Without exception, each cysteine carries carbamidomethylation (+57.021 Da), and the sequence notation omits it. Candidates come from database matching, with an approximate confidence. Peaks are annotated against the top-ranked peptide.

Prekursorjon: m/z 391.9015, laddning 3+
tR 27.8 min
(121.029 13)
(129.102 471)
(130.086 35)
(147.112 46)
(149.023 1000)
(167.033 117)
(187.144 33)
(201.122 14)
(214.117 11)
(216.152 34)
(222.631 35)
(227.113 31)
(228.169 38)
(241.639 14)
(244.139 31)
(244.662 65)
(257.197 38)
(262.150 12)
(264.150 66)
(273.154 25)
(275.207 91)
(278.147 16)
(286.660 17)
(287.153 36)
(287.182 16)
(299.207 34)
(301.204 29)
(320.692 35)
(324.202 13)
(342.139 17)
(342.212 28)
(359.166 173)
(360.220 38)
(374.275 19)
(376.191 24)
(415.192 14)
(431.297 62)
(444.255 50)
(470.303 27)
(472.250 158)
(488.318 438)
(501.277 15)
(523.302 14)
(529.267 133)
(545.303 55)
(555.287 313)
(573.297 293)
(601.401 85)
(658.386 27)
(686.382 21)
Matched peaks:
y1-H2O+ 129.102
y1-NH3+ 130.086
y1+ 147.112
int. GGV 214.117
y4++ 216.152
b2-NH3+ 227.113
int. VK 228.169
b2+ 244.139
y5++ 244.662
y2-H2O+ 257.197
y2+ 275.207
b5-H2O++ 278.147
b5++ 287.153
y6++ 301.204
b3-NH3+ 342.139
int. GGVK 342.212
b3+ 359.166
y3+ 374.275
y4+ 431.297
a4+ 444.255
b4+ 472.250
y5+ 488.318
a5+ 545.303
b5-H2O+ 555.287
b5+ 573.297
y6+ 601.401
a6+ 658.386
b6+ 686.382
Proposed sequence: SRDLTLGGVKK [firm, 99%]
Error: -4.3 ppm

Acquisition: Species sampled: Homo sapiens. Digestion: trypsin. These are HCD spectra.